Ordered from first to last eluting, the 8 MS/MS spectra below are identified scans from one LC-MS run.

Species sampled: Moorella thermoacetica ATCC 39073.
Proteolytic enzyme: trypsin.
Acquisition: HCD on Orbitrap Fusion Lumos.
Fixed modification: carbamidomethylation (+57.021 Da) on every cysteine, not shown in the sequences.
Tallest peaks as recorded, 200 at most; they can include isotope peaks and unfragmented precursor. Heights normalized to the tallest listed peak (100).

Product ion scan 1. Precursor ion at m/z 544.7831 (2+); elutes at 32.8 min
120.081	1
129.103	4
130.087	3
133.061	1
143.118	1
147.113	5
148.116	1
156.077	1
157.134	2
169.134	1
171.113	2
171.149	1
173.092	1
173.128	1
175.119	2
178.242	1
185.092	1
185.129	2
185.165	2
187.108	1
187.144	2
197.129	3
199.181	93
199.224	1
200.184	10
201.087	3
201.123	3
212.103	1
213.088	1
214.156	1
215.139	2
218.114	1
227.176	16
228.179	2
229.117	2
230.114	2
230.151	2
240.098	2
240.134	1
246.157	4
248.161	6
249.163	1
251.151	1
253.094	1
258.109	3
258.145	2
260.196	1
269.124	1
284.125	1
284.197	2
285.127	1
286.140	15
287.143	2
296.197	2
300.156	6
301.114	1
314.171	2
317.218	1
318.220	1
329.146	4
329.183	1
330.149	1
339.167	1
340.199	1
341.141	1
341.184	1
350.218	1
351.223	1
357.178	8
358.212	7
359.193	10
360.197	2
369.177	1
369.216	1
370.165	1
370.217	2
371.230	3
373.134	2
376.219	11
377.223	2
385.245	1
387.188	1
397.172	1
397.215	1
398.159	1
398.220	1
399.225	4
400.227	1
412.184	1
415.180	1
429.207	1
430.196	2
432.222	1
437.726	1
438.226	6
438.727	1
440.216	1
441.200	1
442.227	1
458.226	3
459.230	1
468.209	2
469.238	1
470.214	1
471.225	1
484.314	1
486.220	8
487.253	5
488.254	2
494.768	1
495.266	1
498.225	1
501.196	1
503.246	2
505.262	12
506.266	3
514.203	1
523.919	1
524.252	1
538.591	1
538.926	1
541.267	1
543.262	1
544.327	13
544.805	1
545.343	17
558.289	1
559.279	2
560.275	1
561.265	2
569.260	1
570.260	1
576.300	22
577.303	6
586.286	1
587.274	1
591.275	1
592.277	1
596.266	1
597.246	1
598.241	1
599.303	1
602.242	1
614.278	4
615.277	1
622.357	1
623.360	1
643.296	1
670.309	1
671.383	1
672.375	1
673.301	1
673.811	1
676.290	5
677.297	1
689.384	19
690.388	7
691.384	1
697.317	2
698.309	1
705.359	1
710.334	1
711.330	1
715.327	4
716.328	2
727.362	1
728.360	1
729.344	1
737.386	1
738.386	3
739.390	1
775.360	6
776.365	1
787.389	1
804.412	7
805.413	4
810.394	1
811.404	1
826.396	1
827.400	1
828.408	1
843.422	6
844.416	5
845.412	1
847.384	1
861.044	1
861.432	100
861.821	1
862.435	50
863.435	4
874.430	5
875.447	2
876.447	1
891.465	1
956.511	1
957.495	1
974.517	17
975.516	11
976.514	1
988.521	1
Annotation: y1 175.119, a2 187.144, b2-H2O 197.129, b2 215.139, y2 246.157, b3-H2O 296.197, y8-NH3++ 429.207, y4 432.222, y5 561.265, y6 676.290, y6 M+1 677.297, y7 775.360, y7 M+1 776.365, y8 874.430
Putative IDs:
1. LTVVDEADAR, 90%
Theoretical neutral mass: 1087.5510 Da
Precursor error: +0.6 ppm
Backbone bonds with an ion: 7 of 9
Measured neutral mass: 1087.552 Da
Probable second peptide in the scan: IIGDIAEQTK (2+), giving y1 147.113, b2 227.176, y2 248.161, b3 284.197, y3 376.219, b4 399.225, y4 505.262, y5 576.300, y6 689.384, y7 804.412, y8 861.432, y9 974.517

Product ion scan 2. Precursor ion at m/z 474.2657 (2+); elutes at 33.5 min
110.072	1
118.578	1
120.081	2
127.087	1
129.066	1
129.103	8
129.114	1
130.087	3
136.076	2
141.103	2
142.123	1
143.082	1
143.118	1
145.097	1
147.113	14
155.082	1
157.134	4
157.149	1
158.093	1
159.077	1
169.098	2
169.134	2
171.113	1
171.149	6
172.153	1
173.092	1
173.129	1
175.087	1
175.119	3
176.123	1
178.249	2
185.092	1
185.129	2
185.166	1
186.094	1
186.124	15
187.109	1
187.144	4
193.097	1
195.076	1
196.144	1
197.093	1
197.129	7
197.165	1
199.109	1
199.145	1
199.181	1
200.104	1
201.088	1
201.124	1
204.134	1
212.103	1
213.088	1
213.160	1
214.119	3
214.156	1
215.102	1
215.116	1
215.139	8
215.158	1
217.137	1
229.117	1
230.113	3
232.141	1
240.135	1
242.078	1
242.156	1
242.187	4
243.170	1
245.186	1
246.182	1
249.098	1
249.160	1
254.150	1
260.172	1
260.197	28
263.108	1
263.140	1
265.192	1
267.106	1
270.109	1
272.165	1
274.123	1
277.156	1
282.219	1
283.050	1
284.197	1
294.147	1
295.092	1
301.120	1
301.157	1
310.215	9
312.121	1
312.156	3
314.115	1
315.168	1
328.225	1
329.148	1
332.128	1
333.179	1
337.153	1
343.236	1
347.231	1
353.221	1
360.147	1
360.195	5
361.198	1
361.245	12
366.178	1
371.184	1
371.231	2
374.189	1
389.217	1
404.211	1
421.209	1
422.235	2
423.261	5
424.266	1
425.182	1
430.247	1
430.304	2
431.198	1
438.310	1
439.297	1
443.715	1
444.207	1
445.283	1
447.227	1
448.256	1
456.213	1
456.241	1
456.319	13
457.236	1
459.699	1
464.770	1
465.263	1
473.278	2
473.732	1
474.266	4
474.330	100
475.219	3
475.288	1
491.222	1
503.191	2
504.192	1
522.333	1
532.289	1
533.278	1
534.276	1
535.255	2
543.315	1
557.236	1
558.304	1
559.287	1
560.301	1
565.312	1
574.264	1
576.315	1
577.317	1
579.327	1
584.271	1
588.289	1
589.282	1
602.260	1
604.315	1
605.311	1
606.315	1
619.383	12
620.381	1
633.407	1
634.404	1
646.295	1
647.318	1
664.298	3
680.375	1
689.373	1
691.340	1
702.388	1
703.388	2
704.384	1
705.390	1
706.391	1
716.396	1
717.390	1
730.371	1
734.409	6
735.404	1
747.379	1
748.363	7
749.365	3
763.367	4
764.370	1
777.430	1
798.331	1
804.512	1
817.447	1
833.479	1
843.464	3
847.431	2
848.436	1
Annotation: y1-H2O 129.103, y1-NH3 130.087, immonium Y 136.076, y1 147.113, a2 186.124, b2-NH3 197.093, b2 214.119, y2-H2O 242.187, y2-NH3 243.170, y2 260.197, b3-NH3 312.121, int. VDP 312.156, b3 329.148, int. PVY 360.195, int. PVY M+1 361.198, y3 423.261, y3 M+1 424.266, parent-H2O++ 465.263, int. PVYI 473.278, parent++ 474.266, int. DPVY 475.219, y4 522.333, y5 619.383, y5 M+1 620.381, y6-H2O 716.396, y6-NH3 717.390, y6 734.409, y7 833.479
Putative IDs:
1. NVDPVYIK, 99%
Theoretical neutral mass: 946.5124 Da
Precursor error: +4.7 ppm
Backbone bonds with an ion: 7 of 7
Measured neutral mass: 946.517 Da

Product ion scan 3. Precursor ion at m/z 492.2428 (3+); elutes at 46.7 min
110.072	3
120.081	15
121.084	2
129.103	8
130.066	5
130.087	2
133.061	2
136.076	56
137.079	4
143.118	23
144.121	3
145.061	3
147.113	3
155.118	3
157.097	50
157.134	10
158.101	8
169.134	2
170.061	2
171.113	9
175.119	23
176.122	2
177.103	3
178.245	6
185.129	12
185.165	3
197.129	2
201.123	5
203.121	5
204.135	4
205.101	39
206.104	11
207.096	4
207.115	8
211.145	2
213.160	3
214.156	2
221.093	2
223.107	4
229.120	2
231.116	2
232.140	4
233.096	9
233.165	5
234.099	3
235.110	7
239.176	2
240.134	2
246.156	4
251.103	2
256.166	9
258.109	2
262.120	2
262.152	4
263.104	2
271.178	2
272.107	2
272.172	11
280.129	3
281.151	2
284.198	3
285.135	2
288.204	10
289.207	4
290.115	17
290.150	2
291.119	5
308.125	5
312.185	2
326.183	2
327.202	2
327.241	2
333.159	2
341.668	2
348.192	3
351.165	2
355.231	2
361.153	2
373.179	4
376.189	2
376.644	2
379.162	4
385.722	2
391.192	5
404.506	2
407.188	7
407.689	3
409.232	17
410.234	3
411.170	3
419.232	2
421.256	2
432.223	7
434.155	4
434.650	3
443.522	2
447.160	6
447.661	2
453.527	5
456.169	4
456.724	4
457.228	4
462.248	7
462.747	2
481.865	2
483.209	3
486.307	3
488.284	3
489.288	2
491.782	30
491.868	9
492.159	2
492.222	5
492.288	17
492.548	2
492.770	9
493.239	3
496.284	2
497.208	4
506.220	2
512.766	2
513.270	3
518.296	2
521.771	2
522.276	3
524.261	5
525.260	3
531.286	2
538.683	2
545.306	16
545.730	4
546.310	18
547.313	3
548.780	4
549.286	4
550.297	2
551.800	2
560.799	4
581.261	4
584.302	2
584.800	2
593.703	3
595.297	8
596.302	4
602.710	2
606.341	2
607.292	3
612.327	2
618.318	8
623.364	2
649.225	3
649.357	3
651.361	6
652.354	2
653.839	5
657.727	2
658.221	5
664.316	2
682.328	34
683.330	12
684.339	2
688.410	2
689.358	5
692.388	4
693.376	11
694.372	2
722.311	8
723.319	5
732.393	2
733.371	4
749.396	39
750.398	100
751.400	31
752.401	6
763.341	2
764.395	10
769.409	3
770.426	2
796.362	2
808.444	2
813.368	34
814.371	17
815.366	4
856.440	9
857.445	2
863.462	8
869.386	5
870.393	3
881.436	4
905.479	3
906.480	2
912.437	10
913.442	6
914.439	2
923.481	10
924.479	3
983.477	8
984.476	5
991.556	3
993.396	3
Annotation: immonium H 110.072, immonium Y 136.076, immonium Y M+1 137.079, b2 145.061, y1 175.119, y1 M+1 176.122, int. ALA 256.166, y2 272.172, a3 280.129, int. LAV 284.198, b3-H2O 290.115, b3-H2O M+1 291.119, b3 308.125, y6++ 341.668, int. YAL 348.192, a4 351.165, b4-H2O 361.153, b4 379.162, y7++ 407.188, y7++ M+1 407.689, y3 409.232, y3 M+1 410.234, int. YALA 419.232, y8++ 456.724, y8++ M+1 457.228, y4 524.261, y4 M+1 525.260, y10++ 548.780, y10++ M+1 549.286, y11++ 584.302, y11++ M+1 584.800, y5 595.297, y5 M+1 596.302, y6-H2O 664.316, y6 682.328, y6 M+1 683.330, y6 M+2 684.339, y7 813.368, y7 M+1 814.371, y8 912.437, y8 M+1 913.442, y8 M+2 914.439, y9 983.477, y9 M+1 984.476
Putative IDs:
1. GSYALAVMSADHPR, 99%
Theoretical neutral mass: 1473.7034 Da
Precursor error: +2.1 ppm
Backbone bonds with an ion: 12 of 13
Measured neutral mass: 1473.707 Da
Probable second peptide in the scan: VAADEKVDVEFVR (3+), giving b2 171.113, y3 421.256, y4 550.297, y6 764.395, y7 863.462, y8 991.556

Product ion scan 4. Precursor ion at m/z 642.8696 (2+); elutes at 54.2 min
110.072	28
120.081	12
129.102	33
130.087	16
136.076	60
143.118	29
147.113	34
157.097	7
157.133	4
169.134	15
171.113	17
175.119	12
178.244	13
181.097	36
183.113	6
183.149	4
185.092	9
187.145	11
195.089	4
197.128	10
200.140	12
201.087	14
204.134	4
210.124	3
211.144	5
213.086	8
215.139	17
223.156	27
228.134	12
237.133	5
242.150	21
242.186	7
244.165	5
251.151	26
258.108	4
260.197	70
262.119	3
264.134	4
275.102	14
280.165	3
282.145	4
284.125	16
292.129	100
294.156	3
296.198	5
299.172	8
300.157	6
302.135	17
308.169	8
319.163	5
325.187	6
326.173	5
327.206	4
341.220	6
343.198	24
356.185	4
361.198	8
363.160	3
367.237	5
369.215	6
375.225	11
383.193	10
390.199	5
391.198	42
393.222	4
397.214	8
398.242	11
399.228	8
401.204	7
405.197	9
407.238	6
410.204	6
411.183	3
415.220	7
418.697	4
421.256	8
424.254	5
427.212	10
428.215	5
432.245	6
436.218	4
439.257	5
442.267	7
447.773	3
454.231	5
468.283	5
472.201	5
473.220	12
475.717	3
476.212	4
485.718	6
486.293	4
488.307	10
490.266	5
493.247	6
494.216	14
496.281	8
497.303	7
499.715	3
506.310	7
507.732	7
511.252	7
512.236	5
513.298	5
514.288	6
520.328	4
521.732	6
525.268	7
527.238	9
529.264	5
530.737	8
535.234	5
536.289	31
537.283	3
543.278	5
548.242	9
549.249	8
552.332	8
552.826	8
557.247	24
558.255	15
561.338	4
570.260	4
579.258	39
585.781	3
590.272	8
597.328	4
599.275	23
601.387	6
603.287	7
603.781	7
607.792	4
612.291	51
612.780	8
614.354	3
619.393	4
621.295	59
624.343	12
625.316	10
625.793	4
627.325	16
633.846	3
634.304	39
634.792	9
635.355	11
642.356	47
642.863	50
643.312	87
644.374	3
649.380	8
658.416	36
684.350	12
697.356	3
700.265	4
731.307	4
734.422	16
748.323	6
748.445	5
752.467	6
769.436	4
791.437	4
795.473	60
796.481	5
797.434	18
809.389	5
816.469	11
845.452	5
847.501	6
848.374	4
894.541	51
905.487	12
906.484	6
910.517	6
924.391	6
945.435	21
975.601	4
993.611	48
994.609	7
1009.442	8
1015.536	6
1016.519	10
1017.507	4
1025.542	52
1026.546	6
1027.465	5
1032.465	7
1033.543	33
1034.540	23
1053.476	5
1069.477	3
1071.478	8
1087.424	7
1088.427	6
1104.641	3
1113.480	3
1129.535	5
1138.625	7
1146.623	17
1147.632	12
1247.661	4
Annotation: immonium H 110.072, y1-H2O 129.102, y1-NH3 130.087, immonium Y 136.076, y1 147.113, y2-H2O 242.186, y2 260.197, a2 264.134, b2-NH3 275.102, b2 292.129, int. VHG 294.156, int. QVV 327.206, y3 375.225, b3 391.198, int. VVHG 393.222, y7++ 398.242, int. VHGI 407.238, int. HGII 421.256, y8-NH3++ 439.257, y8++ 447.773, y4 488.307, b4 490.266, y9++ 497.303, y10-H2O++ 552.332, y10-NH3++ 552.826, y10++ 561.338, y5 601.387, b5 627.325, y6 658.416, b6 684.350, a7 769.436, y7 795.473, y7 M+1 796.481, b7 797.434, y8 894.541, b8 910.517, y9-H2O 975.601, y9 993.611, y9 M+1 994.609, b9 1025.542, b9 M+1 1026.546, y10-NH3 1104.641, b10 1138.625
Putative IDs:
1. YQVVHGIIDLK, 99%
Theoretical neutral mass: 1283.7238 Da
Precursor error: +0.7 ppm
Backbone bonds with an ion: 10 of 10
Measured neutral mass: 1283.725 Da
Probable second peptide in the scan: HLQNFELNLR (2+), giving y1 175.119, b2 251.151, y5 644.374, y6 791.437, y7 905.487, y8 1033.543, y9 1146.623

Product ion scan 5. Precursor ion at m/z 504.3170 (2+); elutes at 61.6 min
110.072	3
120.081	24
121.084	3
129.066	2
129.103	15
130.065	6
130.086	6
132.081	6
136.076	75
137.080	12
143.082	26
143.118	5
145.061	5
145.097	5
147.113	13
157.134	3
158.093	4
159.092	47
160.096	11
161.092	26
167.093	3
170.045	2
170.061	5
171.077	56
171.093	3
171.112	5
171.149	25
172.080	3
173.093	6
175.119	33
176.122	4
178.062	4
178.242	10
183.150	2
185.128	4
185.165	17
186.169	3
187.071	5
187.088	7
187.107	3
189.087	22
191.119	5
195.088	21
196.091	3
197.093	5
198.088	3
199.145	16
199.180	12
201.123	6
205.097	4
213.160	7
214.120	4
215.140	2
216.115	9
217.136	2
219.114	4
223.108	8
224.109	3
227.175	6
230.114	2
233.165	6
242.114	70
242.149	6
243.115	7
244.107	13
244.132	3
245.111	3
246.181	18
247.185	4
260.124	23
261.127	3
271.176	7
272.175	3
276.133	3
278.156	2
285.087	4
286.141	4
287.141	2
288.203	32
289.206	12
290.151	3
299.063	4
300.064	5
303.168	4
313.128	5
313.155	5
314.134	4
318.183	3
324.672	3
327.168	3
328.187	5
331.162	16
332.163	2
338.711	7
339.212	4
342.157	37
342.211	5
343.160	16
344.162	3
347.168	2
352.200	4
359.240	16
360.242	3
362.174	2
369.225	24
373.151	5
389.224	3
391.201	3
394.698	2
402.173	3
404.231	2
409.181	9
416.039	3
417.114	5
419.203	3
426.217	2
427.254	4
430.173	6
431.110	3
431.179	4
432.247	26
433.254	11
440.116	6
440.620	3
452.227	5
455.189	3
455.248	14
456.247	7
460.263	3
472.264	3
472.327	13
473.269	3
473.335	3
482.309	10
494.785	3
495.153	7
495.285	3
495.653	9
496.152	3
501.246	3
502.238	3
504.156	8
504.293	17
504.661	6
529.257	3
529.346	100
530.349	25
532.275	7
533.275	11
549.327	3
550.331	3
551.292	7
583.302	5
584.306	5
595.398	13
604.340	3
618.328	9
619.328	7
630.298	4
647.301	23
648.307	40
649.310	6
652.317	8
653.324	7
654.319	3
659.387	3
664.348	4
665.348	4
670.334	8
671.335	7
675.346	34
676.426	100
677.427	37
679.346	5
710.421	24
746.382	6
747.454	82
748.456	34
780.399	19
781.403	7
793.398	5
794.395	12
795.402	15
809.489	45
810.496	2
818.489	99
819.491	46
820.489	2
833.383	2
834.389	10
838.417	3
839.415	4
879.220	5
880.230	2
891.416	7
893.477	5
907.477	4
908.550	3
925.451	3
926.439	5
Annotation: y1-NH3 158.093, a2 171.149, y1 175.119, y1 M+1 176.122, b2 199.145, y2 272.175, y3-NH3 352.200, y3 369.225, y4 482.309, y5 595.398, y6 710.421, y7 809.489, y7 M+1 810.496, y8 908.550
Putative IDs:
1. VVVDLLPPR, 90%
Theoretical neutral mass: 1006.6175 Da
Precursor error: +1.9 ppm
Backbone bonds with an ion: 8 of 8
Measured neutral mass: 1006.619 Da
Probable second peptide in the scan: GHFLQSYGWGEVK (3+), giving y1 147.113, b2 195.088, y2 246.181, b3 342.157, y4 432.247, b5 583.302, y5 618.328, b6 670.334, y6 675.346

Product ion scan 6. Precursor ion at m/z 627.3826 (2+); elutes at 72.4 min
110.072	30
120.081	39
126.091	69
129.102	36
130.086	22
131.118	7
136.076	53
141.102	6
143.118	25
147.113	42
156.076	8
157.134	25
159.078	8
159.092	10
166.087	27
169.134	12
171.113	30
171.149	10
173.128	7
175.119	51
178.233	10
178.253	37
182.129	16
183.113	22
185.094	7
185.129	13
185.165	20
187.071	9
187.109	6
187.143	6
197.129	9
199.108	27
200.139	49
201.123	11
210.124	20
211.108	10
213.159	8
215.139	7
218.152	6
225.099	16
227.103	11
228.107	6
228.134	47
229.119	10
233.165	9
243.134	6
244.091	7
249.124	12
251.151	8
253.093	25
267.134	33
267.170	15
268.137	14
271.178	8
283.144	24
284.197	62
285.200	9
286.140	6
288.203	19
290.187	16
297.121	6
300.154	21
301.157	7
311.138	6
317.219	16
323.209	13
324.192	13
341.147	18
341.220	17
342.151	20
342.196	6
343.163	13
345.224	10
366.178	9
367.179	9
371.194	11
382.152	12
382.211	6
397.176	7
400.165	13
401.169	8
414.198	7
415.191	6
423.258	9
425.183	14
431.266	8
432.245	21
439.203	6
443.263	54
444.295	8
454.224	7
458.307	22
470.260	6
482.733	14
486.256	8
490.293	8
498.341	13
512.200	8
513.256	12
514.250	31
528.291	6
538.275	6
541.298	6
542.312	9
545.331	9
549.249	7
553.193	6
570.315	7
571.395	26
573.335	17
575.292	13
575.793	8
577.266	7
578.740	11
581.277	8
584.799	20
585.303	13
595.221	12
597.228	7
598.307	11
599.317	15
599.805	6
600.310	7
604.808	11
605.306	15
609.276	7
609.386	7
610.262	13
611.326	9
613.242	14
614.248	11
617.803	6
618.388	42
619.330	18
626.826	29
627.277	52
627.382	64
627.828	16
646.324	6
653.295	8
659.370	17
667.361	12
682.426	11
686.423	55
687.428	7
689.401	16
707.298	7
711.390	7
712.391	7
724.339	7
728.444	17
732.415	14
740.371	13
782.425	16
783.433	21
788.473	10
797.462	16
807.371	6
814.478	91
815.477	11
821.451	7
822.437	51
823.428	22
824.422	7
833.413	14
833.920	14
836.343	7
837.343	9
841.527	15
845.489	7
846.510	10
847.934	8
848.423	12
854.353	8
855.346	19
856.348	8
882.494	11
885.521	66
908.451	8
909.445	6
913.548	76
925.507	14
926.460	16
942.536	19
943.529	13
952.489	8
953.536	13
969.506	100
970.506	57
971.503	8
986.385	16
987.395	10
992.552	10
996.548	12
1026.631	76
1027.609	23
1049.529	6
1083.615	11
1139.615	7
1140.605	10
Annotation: y1 175.119, a2 200.139, b2-H2O 210.124, b2-NH3 211.108, b2 228.134, y2-NH3 271.178, int. IAV 284.197, int. IAV M+1 285.200, y2 288.203, int. DIA 300.154, int. DIA M+1 301.157, b3-H2O 323.209, b3-NH3 324.192, b3 341.220, int. VQD 343.163, b4-NH3 423.258, y4 458.307, y5 571.395, parent++ 627.382, y6 686.423, y6 M+1 687.428, y7-NH3 797.462, y7 814.478, y7 M+1 815.477, y8 913.548, y9 1026.631
Putative IDs:
1. QVIVQDIAVLR, 99%
Theoretical neutral mass: 1252.7503 Da
Precursor error: +0.3 ppm
Backbone bonds with an ion: 8 of 10
Measured neutral mass: 1252.751 Da

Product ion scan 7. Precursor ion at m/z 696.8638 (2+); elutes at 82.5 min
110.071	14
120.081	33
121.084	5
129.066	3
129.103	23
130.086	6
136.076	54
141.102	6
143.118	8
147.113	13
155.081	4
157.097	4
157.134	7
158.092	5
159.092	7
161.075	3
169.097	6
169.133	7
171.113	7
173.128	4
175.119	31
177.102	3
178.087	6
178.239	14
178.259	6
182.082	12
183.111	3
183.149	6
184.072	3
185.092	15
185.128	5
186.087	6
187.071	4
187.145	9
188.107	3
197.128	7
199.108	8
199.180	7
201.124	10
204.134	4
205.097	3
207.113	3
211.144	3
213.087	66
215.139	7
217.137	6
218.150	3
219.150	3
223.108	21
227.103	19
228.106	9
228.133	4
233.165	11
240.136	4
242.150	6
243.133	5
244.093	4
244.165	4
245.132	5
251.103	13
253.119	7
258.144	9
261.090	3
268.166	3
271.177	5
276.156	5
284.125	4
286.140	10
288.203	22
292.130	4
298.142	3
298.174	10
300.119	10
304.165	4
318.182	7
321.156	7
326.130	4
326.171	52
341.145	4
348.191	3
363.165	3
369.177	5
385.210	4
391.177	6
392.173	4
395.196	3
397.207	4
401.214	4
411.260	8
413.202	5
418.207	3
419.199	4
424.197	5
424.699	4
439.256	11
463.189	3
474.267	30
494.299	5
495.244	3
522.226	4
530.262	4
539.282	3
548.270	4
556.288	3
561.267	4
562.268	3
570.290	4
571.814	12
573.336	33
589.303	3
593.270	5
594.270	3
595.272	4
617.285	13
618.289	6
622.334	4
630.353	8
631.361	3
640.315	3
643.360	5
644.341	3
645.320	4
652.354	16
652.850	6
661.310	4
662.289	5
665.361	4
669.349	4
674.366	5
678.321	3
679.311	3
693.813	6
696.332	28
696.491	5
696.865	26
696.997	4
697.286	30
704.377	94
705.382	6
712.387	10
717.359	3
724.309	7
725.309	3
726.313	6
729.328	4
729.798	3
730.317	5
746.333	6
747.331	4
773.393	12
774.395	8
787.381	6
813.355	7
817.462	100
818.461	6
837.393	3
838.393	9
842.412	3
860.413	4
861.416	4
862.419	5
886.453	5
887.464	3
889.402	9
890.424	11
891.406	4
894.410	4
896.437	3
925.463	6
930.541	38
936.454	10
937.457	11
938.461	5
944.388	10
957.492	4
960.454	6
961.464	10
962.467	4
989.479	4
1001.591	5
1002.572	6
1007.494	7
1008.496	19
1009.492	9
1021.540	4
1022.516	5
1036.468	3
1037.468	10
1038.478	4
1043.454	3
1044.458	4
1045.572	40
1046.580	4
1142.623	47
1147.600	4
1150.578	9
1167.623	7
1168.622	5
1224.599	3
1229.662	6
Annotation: int. VG-CO 129.103, immonium Y 136.076, int. VG 157.097, y1-NH3 158.092, y1 175.119, int. SP 185.092, int. GE 187.071, int. PD 213.087, int. EI-CO 215.139, int. IM-CO 217.137, a2 223.108, int. EI 243.133, int. IM 245.132, b2 251.103, y2-NH3 271.177, y2 288.203, int. SPD 300.119, int. PDI 326.171, int. SPDI 413.202, int. PDII 439.256, y4 474.267, y10++ 571.814, y5 573.336, parent++ 696.865, y6 704.377, y6 M+1 705.382, y7 817.462, y7 M+1 818.461, y8 930.541, y9 1045.572, y9 M+1 1046.580, y10 1142.623, y11 1229.662
Putative IDs:
1. YSPDIIMVGEIR, 99%
Theoretical neutral mass: 1391.7119 Da
Precursor error: +0.8 ppm
Backbone bonds with an ion: 10 of 11
Measured neutral mass: 1391.713 Da
Probable second peptide in the scan: LGDYVNAGEPLAVFHVNDR (3+), giving b2 171.113, b3 286.140, b5 548.270, y5 640.315, y6 787.381, y7 886.453, y8 957.492, y10 1167.623

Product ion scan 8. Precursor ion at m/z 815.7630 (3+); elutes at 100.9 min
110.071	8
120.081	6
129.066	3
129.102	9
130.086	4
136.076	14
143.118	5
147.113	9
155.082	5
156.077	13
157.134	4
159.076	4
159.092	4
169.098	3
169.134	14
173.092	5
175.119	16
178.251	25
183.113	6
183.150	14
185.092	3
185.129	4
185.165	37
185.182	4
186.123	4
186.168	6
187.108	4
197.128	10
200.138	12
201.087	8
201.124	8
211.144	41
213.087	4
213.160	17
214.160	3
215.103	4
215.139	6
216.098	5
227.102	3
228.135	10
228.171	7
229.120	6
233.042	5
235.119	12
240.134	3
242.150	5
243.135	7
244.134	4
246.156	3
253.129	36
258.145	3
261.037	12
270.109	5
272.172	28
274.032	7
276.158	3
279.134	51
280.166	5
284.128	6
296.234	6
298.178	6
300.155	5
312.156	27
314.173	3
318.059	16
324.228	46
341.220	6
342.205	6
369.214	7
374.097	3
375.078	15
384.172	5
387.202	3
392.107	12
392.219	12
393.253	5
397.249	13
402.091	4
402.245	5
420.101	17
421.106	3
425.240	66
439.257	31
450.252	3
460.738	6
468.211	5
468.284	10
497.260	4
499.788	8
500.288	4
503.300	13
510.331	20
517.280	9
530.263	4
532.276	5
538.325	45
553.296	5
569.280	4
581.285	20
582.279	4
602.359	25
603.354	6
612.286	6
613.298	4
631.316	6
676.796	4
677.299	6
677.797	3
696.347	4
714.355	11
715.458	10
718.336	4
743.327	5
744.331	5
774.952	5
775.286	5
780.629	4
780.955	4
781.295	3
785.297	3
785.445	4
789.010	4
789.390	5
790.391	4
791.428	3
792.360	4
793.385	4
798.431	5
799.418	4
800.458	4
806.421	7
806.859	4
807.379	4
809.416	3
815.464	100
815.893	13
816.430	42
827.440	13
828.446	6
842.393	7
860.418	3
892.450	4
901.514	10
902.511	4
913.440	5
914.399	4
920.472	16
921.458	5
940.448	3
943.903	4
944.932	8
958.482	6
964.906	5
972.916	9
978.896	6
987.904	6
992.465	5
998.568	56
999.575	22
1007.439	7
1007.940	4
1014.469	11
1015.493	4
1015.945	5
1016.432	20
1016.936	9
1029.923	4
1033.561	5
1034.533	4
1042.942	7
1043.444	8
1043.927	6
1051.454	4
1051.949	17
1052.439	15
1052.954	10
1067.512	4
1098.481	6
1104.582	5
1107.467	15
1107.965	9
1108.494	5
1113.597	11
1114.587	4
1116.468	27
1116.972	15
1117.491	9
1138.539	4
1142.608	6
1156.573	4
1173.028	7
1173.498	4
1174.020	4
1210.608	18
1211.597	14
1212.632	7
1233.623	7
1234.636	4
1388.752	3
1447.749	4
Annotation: immonium H 110.071, y1 175.119, y2 246.156, y4 402.245, b9++ 460.738, b5 468.211, y10++ 499.788, y10++ M+1 500.288, y5 503.300, b10++ 517.280, a6 553.296, b6 581.285, y6 602.359, y7 715.458, b8 791.428, y9 901.514, y9 M+1 902.511, b9 920.472, y10 998.568, y10 M+1 999.575, b10 1033.561, b11 1104.582, y11 1113.597, b12 1233.623, b12 M+1 1234.636, b14 1447.749
Putative IDs:
1. MAAGHLPLELAEVDPGELVTGVAR, 99%
Theoretical neutral mass: 2444.2733 Da
Precursor error: -2.5 ppm
Backbone bonds with an ion: 16 of 23
Measured neutral mass: 2444.267 Da